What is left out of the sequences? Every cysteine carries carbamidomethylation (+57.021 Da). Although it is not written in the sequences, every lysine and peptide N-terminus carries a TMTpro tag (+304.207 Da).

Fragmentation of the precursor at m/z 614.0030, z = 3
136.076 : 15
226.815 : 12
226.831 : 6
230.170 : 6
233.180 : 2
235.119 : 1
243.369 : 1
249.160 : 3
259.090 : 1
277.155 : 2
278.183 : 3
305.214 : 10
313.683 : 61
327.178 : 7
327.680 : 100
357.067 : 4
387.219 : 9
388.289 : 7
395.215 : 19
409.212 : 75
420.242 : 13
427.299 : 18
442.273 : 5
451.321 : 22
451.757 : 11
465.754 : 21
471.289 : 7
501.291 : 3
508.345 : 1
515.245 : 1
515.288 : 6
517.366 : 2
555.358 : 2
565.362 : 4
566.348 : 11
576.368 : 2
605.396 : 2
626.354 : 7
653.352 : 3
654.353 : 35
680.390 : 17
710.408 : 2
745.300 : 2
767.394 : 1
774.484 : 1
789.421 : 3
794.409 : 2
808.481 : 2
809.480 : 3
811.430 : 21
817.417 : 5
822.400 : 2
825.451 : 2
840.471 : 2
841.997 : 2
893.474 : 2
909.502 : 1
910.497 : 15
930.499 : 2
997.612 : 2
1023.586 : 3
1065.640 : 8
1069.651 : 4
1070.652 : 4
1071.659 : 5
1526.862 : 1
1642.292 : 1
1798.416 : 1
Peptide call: S[Formyl]PHYIVMNDK (confidence 0.90)
Mods: formylation on S1
Formula: C70[13C]14H132N16[15N]4O23S
Monoisotopic mass: 1838.9846 Da
Error: +1.4 ppm
Backbone bonds with an ion: 8 of 9
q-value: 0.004
Measured neutral mass: 1838.987 Da
Residues the ladder does not order: P2-H3
What each peak is:
| m/z | ion |
|---|---|
| 451.321 | y1 |
| 566.348 | y2 |
| 680.390 | y3 |
| 811.430 | y4 |
| 910.497 | y5 |
| 1023.586 | y6 |
| 420.242 | b1 |
| 654.353 | b3 |
| 327.680 | b3^2 |
| 817.417 | b4 |
| 409.212 | b4^2 |
| 930.499 | b5 |
| 465.754 | b5^2 |
| 515.288 | b6^2 |
| 794.409 | y4-NH3 |
| 893.474 | y5-NH3 |
| 653.352 | y8-H2O^2 |
| 626.354 | a3 |
| 789.421 | a4 |
| 235.119 | int PH |
| 249.160 | int YI-CO |
| 277.155 | int YI |
| 136.076 | imm Y |
| 305.214 | tag ion |

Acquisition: Cleaved with trypsin. For these measurements the instrument was Orbitrap Fusion Lumos.